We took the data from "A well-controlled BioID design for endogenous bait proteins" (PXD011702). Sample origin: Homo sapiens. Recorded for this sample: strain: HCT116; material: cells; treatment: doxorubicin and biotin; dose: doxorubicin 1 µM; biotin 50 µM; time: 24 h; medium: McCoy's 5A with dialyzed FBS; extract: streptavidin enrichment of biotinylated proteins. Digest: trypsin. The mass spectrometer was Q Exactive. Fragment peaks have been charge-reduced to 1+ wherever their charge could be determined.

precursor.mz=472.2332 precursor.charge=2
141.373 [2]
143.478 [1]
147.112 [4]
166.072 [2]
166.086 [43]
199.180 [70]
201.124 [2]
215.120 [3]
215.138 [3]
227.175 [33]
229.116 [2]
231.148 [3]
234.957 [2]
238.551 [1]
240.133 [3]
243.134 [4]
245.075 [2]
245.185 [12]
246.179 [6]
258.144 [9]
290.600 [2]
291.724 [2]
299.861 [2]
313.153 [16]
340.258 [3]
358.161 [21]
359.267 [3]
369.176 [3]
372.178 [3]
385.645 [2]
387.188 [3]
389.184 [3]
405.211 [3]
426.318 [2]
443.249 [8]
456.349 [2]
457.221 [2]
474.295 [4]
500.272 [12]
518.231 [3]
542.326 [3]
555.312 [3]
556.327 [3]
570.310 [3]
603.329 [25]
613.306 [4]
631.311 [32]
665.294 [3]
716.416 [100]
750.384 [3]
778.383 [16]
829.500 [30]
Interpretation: KEELMFF - 95%
Modifications: none; Chemical formula: C45H66N8O12S; Precursor mass error: -0.3 ppm; Share of listed intensity explained: 28%; Protein's organism: Homo sapiens; Measured neutral mass: 942.452 Da; Specificity: one end was not made by the enzyme
Fragment assignments:
141.373 [2] (?)
143.478 [1] (?)
147.112 [4] (?)
166.072 [2] (?)
166.086 [43] (y1)
199.180 [70] (?)
201.124 [2] (?)
215.120 [3] (?)
215.138 [3] (?)
227.175 [33] (?)
229.116 [2] (?)
231.148 [3] (?)
234.957 [2] (?)
238.551 [1] (?)
240.133 [3] (b2-H2O)
243.134 [4] (?)
245.075 [2] (?)
245.185 [12] (?)
246.179 [6] (?)
258.144 [9] (b2)
290.600 [2] (?)
291.724 [2] (?)
299.861 [2] (?)
313.153 [16] (y2)
340.258 [3] (?)
358.161 [21] (?)
359.267 [3] (?)
369.176 [3] (b3-H2O)
372.178 [3] (int. EEL)
385.645 [2] (?)
387.188 [3] (b3)
389.184 [3] (?)
405.211 [3] (?)
426.318 [2] (?)
443.249 [8] (?)
456.349 [2] (?)
457.221 [2] (?)
474.295 [4] (?)
500.272 [12] (b4)
518.231 [3] (?)
542.326 [3] (?)
555.312 [3] (?)
556.327 [3] (?)
570.310 [3] (?)
603.329 [25] (?)
613.306 [4] (b5-H2O)
631.311 [32] (b5)
665.294 [3] (?)
716.416 [100] (?)
750.384 [3] (a6)
778.383 [16] (b6)
829.500 [30] (?)